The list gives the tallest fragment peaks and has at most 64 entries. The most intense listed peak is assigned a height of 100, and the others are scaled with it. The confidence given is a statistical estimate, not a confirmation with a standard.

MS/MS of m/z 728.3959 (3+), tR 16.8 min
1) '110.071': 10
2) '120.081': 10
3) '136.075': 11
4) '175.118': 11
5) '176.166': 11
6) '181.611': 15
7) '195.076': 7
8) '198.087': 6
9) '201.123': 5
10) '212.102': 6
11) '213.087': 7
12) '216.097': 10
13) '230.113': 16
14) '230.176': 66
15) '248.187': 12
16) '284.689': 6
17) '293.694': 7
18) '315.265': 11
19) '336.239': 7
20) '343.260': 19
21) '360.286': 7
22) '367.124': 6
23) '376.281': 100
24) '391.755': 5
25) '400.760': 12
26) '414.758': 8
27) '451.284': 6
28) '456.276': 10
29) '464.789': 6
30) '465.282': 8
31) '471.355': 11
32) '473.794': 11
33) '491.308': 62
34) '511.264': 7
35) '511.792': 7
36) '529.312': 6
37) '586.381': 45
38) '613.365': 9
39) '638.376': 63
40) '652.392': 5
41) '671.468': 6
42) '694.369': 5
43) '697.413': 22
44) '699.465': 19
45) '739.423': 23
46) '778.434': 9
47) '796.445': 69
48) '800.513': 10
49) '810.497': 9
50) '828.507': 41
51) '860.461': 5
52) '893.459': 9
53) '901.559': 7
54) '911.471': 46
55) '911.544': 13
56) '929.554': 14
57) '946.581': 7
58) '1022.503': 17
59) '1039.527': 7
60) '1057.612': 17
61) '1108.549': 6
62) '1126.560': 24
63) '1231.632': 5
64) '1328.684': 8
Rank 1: LK(tmt)DLETQSQDGTFDK(tmt), probability 98%
Mods: a TMT 6/10/11-plex tag on K2 and a TMT 6/10/11-plex tag on K15 | Formula: C89[13C]8H157N21[15N]2O33 | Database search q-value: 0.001 | From protein: Small ribosomal subunit protein uS2 (rpsB, P0A7V2) | Protein positions: 114-128 | Neutral mass: 2182.166 Da
Fragment annotation: y1+ +K(tmt) at 376.281, y2+ +D at 491.308, y3+ +F at 638.376, y4+ +T at 739.423, y5+ +G at 796.445, y6+ +D at 911.471, y7+ +Q at 1039.527, y8+ +S at 1126.560, b2+ +LK(tmt) at 471.355, b3+ +D at 586.381, b3++ at 293.694, b4+ +L at 699.465, b5+ +E at 828.507, b5++ at 414.758, b6+ +T at 929.554, b6++ at 465.282, b7+ +Q at 1057.612, b7++ at 529.312, b10++ +SQD at 694.369, y5-H2O+ at 778.434, y6-H2O+ at 893.459, y7-NH3+ at 1022.503, y7-H2O++ at 511.264, y8-H2O+ at 1108.549, b3-H2O++ at 284.689, b5-H2O+ at 810.497, b6-H2O+ at 911.544, b6-H2O++ at 456.276, a4+ at 671.468, a5+ at 800.513, a6+ at 901.559, internal QS-H2O at 198.087, internal TQ-H2O at 212.102, internal QS at 216.097, internal TQ at 230.113, imm F at 120.081

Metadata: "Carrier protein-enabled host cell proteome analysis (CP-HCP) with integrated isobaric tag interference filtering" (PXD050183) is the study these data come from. The sample was prepared from Escherichia coli. Recorded for this sample: strain: DH5-alpha; material: cell lysate digest; medium: LB broth. Digestion protease: trypsin. Fragmentation was carried out by HCD, with Orbitrap Fusion as the instrument.